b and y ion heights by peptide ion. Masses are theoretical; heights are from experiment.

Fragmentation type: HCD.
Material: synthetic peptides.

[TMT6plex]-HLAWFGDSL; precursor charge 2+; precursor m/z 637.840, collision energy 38
132.102 11 y1
219.134 23 y2
334.161 4 y3
367.229 39 b1
369.218 19 b4++
391.182 2 y4
442.753 10 b5++
471.263 8 b6++
480.313 42 b2
528.777 4 b7++
538.251 2 y5
551.350 100 b3
737.430 30 b4
884.498 6 b5
941.519 3 b6
1056.546 5 b7

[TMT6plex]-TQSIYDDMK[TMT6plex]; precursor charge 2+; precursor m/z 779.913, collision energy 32
331.218 32 b1
376.276 32 y1
459.276 26 b2
507.316 100 y2
546.308 32 b3
622.343 53 y3
659.393 37 b4
737.370 16 y4
822.456 16 b5
900.433 37 y5
937.483 42 b6
1013.518 11 y6
1052.510 74 b7
1100.550 26 y7
1183.550 11 b8
1228.608 11 y8

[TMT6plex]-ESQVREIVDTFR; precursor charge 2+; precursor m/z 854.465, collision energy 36
175.119 40 y1
322.187 6 y2
359.213 10 b1
423.235 100 y3
446.245 3 b2
479.761 2 b6++
536.303 2 b7++
538.262 3 y4
574.303 8 b3
585.838 2 b8++
637.330 2 y5
643.351 27 b9++
673.372 7 b4
675.362 31 y11++
693.875 5 b10++
750.414 7 y6
767.409 9 b11++
829.473 7 b5
879.457 6 y7
958.516 4 b6
1071.600 2 b7
1134.627 1 y9
1170.668 3 b8
1285.695 66 b9
1349.717 2 y11
1386.743 4 b10
1533.811 12 b11

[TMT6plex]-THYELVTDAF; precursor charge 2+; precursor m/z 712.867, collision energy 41
166.086 15 y1
237.123 6 y2
331.218 14 b1
437.237 23 b5++
468.277 100 b2
631.340 25 b3
760.383 73 b4
873.467 18 b5
972.535 2 b6
1188.610 1 b8

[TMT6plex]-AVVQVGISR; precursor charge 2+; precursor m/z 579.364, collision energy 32
175.119 58 y1
262.151 7 y2
301.207 47 b1
400.276 46 b2
432.257 11 y4
499.344 38 b3
531.325 14 y5
627.403 85 b4
659.383 29 y6
726.471 42 b5
758.452 58 y7
783.493 100 b6
857.520 73 y8
896.577 42 b7
983.609 35 b8

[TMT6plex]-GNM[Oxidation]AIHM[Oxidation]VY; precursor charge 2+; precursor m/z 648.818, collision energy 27
281.150 1 y2
428.185 11 y3
435.229 52 b6++
508.746 100 b7++
548.270 3 b3
558.281 67 b8++
565.244 18 y4
619.307 10 b4
678.328 1 y5
732.391 44 b5
869.450 20 b6

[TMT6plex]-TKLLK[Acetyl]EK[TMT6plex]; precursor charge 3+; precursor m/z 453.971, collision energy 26
253.163 1 y2++
286.702 5 b3++
338.216 38 y3++
343.244 3 b4++
376.276 39 y1
394.758 28 y4++
428.297 14 b5++
451.300 8 y5++
459.313 59 b2
492.818 2 b6++
505.318 100 y2
572.397 89 b3
675.424 80 y3
685.481 20 b4
788.508 9 y4
855.586 1 b5

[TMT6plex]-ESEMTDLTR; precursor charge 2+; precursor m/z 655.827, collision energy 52
175.119 100 y1
276.167 13 y2
359.213 34 b1
389.251 37 y3
433.208 1 y7++
446.245 25 b2
504.278 3 y4
575.287 49 b3
706.328 8 b4
736.366 1 y6
807.376 2 b5
922.403 7 b6

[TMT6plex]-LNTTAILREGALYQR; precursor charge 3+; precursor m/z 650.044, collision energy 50
175.119 100 y1
303.178 20 y2
343.254 51 b1
457.297 47 b2
466.241 13 y3
558.345 33 b3
579.325 7 y4
649.885 5 b10++
659.393 47 b4
685.404 5 b11++
707.383 20 y6
730.430 44 b5
836.426 14 y7
843.514 15 b6
956.598 4 b7
1298.763 6 b10

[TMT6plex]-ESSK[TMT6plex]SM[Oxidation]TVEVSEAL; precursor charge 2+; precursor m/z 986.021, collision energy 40
132.102 26 y1
203.139 26 y2
359.213 48 b1
446.245 17 b2
533.277 17 b3
613.329 48 b7++
662.863 43 b8++
719.887 13 y11++
727.384 100 b9++
776.918 17 b10++
820.434 22 b11++
884.956 9 b12++
890.535 13 b4
977.567 26 b5

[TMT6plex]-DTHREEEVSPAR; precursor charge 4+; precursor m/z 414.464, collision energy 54
172.108 13 y3++
175.119 100 y1
246.156 39 y2
247.140 3 b4+++
292.156 6 b3++
333.168 2 b6+++
343.209 43 y3
345.197 58 b1
370.206 11 b4++
430.241 16 y4
434.727 7 b5++
446.245 21 b2
499.249 7 b6++
529.309 3 y5
583.304 14 b3

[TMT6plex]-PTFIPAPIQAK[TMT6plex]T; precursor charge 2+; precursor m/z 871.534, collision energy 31
428.271 9 b2
477.323 7 y2
548.361 8 y3
575.339 50 b3
676.419 8 y4
688.423 76 b4
785.476 2 b5
789.503 1 y5
812.005 23 b11++
856.513 14 b6
886.556 27 y6
957.593 5 y7
1054.646 100 y8
1066.650 3 b8
1167.730 10 y9
1194.708 3 b9
1265.745 2 b10
1314.798 4 y10
1415.846 2 y11

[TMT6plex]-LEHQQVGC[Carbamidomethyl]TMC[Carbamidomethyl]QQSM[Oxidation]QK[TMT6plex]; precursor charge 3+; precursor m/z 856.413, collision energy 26
326.189 6 y3++
369.211 22 b4++
369.704 7 y4++
376.276 52 y1
433.240 70 b5++
433.734 26 y5++
472.297 12 b2
482.774 52 b6++
504.334 44 y2
511.285 38 b7++
577.778 39 y7++
591.300 33 b8++
609.356 33 b3
641.824 52 b9++
651.370 34 y3
693.823 17 y9++
707.344 26 b10++
737.414 37 b4
738.402 100 y4
787.360 42 b11++
851.389 78 b12++
851.883 57 y12++
865.473 41 b5
866.460 70 y5
915.418 75 b13++
915.912 46 y13++
958.934 26 b14++
964.541 48 b6
994.519 36 y6
1021.563 16 b7
1032.452 9 b15++
1096.481 12 b16++
1154.550 46 y7
1181.594 18 b8
1282.641 13 b9
1285.590 20 y8
1386.638 9 y9
1413.682 15 b10
1546.668 10 y10
1573.712 9 b11
1603.690 12 y11
1702.758 9 y12

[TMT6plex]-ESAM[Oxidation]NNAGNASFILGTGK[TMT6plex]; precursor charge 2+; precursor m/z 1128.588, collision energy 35
359.213 40 b1
376.276 32 y1
433.297 50 y2
446.245 28 b2
517.282 38 b3
534.345 30 y3
591.366 100 y4
664.317 9 b4
704.450 76 y5
778.360 7 b5
817.534 38 y6
892.403 15 b6
963.440 10 b7
964.603 25 y7
1020.462 6 b8
1051.635 33 y8
1122.672 22 y9
1134.505 9 b9
1205.542 6 b10
1236.715 12 y10
1292.574 5 b11
1293.736 31 y11
1364.774 17 y12
1439.642 7 b12
1478.816 10 y13
1552.726 5 b13
1592.859 8 y14
1665.810 2 b14